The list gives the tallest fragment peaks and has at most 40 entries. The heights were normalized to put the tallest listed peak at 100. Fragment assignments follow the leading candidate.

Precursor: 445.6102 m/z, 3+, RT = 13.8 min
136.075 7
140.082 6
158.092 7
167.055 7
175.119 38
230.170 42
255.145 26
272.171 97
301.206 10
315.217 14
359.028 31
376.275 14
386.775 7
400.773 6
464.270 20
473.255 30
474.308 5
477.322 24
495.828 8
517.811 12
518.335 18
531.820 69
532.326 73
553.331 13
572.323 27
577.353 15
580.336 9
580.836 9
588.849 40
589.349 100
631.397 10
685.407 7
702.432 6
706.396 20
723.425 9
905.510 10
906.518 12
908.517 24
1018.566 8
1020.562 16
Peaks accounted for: y1 +R at 175.119; y2 +P at 272.171; y3++ +K[TMT6plex] at 315.217; y6++ +YLE at 517.811; b1 +[TMT6plex]-A at 301.206; b2 +Y at 464.270; b3 +L at 577.353; b4 +E at 706.396; b5++ +K[TMT6plex] at 532.326; y1-NH3 at 158.092; y2-NH3 at 255.145; Imm-Y at 136.075; tag ion at 230.170
Ranked matches:
1. [TMT6plex]-AYLEK[TMT6plex]PR	almost certain, 99%
Elemental formula: C56[13C]8H105N13[15N]2O15
Share of listed intensity explained: 42%
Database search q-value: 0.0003
Neutral mass: 1333.809 Da
Order not shown by the fragments: none

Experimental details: Sample origin: Thermochaetoides thermophila. Recorded for this sample: strain: CGMCC 3.17990; material: mycelium; medium: CCM medium; time: 3 days growth; temperature: 30, 50 and 55 °C mixed in one TMT set; fraction: 1. For digestion, trypsin was used. Fragmentation by HCD; spectra measured on Q Exactive Plus.